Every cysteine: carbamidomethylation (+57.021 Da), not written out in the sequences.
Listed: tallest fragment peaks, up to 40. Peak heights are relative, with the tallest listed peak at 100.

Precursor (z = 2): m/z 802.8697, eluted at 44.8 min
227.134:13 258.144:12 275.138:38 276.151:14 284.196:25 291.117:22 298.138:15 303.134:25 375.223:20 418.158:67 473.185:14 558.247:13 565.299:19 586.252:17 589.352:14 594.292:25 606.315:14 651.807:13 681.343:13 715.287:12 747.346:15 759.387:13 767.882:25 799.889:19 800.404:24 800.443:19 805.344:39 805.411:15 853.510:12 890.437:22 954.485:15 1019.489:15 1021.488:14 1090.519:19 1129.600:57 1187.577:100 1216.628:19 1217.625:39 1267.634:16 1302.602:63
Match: (+26.02)-FEDPAEGEDTLVEK, 85% / other, 15%
PTMs: an acetaldehyde adduct on the N-terminus
Calculated monoisotopic mass: 1603.7253 Da
Precursor error: -0.3 ppm
Backbone bonds with an ion: 8 of 13
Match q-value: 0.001
Precursor neutral mass: 1603.725 Da
Ion assignments:
227.134 13 ?
258.144 12 y2-H2O
275.138 38 a2
276.151 14 y2
284.196 25 ?
291.117 22 ?
298.138 15 internal-PAE
303.134 25 b2
375.223 20 y3
418.158 67 b3
473.185 14 ?
558.247 13 ?
565.299 19 ?
586.252 17 b5
589.352 14 y5
594.292 25 y11(2+)
606.315 14 ?
651.807 13 y12(2+)
681.343 13 ?
715.287 12 b6
747.346 15 ?
759.387 13 ?
767.882 25 ?
799.889 19 ?
800.404 24 ?
800.443 19 ?
805.344 39 ?
805.411 15 ?
853.510 12 ?
890.437 22 y8
954.485 15 ?
1019.489 15 y9
1021.488 14 ?
1090.519 19 y10
1129.600 57 ?
1187.577 100 y11
1216.628 19 ?
1217.625 39 ?
1267.634 16 ?
1302.602 63 y12

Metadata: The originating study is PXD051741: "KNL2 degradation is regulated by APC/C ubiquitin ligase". Species sampled: Arabidopsis thaliana. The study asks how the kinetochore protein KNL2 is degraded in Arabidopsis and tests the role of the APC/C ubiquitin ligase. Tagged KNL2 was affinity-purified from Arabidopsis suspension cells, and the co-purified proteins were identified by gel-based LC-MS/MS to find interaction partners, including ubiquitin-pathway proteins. The sample: extract: IgG bead affinity purification, in-gel tryptic digest. The protein sample was treated with trypsin for digestion. Analysis was carried out on maXis.